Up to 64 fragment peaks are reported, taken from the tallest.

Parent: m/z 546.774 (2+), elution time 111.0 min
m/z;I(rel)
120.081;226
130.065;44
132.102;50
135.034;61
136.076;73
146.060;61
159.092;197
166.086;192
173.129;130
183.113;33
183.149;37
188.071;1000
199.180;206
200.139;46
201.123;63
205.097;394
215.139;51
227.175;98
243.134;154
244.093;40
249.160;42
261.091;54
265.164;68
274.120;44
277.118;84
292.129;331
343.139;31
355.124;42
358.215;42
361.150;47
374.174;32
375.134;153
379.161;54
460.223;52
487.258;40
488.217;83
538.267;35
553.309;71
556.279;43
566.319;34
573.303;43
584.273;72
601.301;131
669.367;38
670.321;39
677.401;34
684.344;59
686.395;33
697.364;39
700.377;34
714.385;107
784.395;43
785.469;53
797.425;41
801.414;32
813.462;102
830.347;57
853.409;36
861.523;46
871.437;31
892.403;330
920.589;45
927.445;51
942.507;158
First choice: LLMENISSW - almost certain, 99%
Formula: C49H77N11O15S
Peaks accounted for: y1+ = 205.097, y2+ = 292.129, y3+ = 379.161, b2+ = 227.175, b3+ = 358.215, b4+ = 487.258, b5+ = 601.301, b6+ = 714.385, b7+ = 801.414, y2-H2O+ = 274.120, y3-H2O+ = 361.150, b5-NH3+ = 584.273, b6-NH3+ = 697.364, b7-NH3+ = 784.395, a2+ = 199.180, a5+ = 573.303, a6+ = 686.395, internal LME = 374.174, internal MEN = 375.134, internal LMEN = 488.217, W immonium = 159.092

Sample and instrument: Material from Homo sapiens was analysed. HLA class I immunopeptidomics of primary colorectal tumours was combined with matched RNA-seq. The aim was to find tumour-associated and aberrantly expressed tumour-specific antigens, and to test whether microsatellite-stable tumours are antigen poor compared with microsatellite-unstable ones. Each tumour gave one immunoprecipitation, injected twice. Sample conditions: material: primary tumor tissue (large intestine); clinical group: colorectal adenocarcinoma; extract: HLA class I peptides (W6/32 immunoprecipitation). Was there a digestion step? No, the peptides were measured without protease treatment. Acquisition instrument: Orbitrap Ascend.